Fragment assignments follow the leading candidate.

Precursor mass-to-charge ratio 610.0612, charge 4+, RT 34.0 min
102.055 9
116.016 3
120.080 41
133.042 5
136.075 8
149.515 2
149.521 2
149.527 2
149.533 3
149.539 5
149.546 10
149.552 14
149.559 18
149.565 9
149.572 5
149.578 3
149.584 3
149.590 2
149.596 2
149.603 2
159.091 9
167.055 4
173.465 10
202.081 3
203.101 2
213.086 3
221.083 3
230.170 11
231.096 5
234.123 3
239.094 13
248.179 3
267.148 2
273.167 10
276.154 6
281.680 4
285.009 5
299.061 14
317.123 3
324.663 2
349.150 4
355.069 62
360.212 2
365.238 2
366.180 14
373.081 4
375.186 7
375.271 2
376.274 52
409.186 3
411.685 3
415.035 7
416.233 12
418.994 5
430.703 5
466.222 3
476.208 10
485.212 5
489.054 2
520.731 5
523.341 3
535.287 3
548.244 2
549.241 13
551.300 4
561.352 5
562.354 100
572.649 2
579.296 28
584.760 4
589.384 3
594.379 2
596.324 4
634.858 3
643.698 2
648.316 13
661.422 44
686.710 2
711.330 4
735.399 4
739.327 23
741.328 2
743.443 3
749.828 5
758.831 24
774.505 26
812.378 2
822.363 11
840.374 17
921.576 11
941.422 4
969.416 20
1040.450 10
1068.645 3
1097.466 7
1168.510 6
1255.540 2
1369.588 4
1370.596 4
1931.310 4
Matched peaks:
| m/z | ion |
|---|---|
| 102.055 | Imm-E |
| 120.080 | Imm-F |
| 133.042 | Imm-C(cam) |
| 136.075 | Imm-Y |
| 159.091 | Imm-W |
| 202.081 | SN internal |
| 203.101 | TE-CO internal |
| 213.086 | TE-H2O internal |
| 230.170 | intact tag |
| 231.096 | TE internal |
| 273.167 | y(2)-NH3++ |
| 281.680 | y(2)++ |
| 349.150 | SNF internal |
| 376.274 | y(1) |
| 409.186 | NFF internal |
| 416.233 | b(2) |
| 551.300 | a(3) |
| 562.354 | y(2) |
| 579.296 | b(3) |
| 661.422 | y(3) |
| 711.330 | a(4) |
| 739.327 | b(4) |
| 774.505 | y(4) |
| 812.378 | a(5) |
| 822.363 | b(5)-H2O |
| 840.374 | b(5) |
| 921.576 | y(5) |
| 941.422 | a(6) |
| 969.416 | b(6) |
| 1040.450 | b(7) |
| 1068.645 | y(6) |
| 1097.466 | b(8) |
| 1168.510 | b(9) |
| 1255.540 | b(10) |
| 1369.588 | b(11) |
| 1370.596 | b(11) M+1 |
Putative IDs: {"(tmt)-EGYC(cam)TEAGASNFFLVWK(tmt)": "confident, 99%"}
Mods: a TMT 6/10/11-plex tag on the N-terminus, carbamidomethylation on C4 and a TMT 6/10/11-plex tag on K17; Molecular formula: C107[13C]8H167N23[15N]2O31S; Calculated monoisotopic mass: 2436.2190 Da; Bond coverage: 15 of 16; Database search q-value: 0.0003; From protein: Branched-chain-amino-acid aminotransferase (CTHT_0062930, G0SE93); Protein positions: 274-290

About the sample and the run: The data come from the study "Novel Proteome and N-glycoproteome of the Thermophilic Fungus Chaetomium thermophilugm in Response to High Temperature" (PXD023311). Sample: Thermochaetoides thermophila. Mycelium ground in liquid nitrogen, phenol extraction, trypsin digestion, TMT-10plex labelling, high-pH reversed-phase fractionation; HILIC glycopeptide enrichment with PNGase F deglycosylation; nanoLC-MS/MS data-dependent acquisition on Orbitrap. Conditions of this sample: strain: CGMCC 3.17990; material: mycelium; medium: CCM medium; time: 3 days growth; temperature: 30, 50 and 55 °C mixed in one TMT set; fraction: 11. The enzyme used for digestion was trypsin. Recorded with HCD fragmentation (instrument: Q Exactive Plus).